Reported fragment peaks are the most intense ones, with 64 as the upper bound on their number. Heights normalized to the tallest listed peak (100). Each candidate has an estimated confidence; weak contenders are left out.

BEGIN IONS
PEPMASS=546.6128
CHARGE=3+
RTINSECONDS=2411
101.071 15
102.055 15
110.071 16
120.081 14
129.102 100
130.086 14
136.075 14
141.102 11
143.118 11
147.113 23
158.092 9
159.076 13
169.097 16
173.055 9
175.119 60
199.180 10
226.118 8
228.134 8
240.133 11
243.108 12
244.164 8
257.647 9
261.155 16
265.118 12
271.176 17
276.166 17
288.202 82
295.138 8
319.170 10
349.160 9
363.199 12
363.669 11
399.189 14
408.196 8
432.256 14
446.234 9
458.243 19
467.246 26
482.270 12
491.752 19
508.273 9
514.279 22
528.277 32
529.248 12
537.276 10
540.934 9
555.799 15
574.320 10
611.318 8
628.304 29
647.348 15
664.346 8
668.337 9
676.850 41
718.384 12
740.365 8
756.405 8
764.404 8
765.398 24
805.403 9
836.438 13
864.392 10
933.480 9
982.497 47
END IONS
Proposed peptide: DGLNQKPEKGEN(-nh3)GIR
Certainty: 70%
Runners-up: nothing close
Precursor neutral mass: 1636.817 Da
Matched peaks:
y2 288.202
y1 175.119
y9 982.497
y12++ 676.850
y6 628.304
y9++ 491.752
y2-NH3 271.176
imm(Q) 101.071
imm(E) 102.055
y10++ 555.799
y14+++ 508.273
y1-NH3 158.092
b2 173.055
p-NH3+++ 540.934
y12-NH3++ 668.337
y11-NH3++ 611.318
y7 756.405

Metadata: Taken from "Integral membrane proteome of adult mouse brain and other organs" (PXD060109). The sample originates from Mus musculus. Sample conditions: genotype: wild type; material: intestine; extract: integral membrane fraction (carbonate-extracted); time: adult. For digestion, trypsin was used.